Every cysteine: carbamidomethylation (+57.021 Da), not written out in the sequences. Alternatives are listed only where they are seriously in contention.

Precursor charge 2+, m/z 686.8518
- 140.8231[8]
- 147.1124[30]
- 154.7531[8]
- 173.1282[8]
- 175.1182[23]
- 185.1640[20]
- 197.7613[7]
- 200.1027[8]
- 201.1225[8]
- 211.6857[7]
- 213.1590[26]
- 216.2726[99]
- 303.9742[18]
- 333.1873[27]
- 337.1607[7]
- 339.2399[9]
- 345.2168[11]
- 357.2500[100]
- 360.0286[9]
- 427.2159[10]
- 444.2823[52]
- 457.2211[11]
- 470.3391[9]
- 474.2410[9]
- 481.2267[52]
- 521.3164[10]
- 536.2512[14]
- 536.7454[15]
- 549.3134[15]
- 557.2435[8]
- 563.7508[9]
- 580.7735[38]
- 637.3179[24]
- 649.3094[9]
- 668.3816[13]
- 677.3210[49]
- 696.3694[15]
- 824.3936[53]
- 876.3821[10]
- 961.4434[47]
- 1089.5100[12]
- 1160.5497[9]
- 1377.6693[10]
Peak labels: y1+ = 175.1182, y3+ = 333.1873, y7+ = 677.3210, y8+ = 824.3936, y9+ = 961.4434, y9++ = 481.2267, y10+ = 1089.5100, y11+ = 1160.5497, y11++ = 580.7735, y12++ = 637.3179, b2+ = 213.1590, b5+ = 549.3134, y10-H2O++ = 536.2512, y10-NH3++ = 536.7454, a2+ = 185.1640, a5+ = 521.3164, internal AQ = 200.1027, internal AQH = 337.1607
Leading candidate: VLAQHFSAADASR
P(correct): 0.99
Not ruled out: n/a
Mods: none
Elemental formula: C59H93N19O19
Calculated monoisotopic mass: 1371.6895 Da
Precursor mass error: -0.3 ppm
Explained intensity: 48%
Taxon: Bos taurus

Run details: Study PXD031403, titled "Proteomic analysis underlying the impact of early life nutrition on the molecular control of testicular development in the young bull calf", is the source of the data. Sample origin: Bos taurus. The sample: material: testes parenchyma. Digestion: trypsin. MS/MS on Q Exactive, fragmentation by HCD.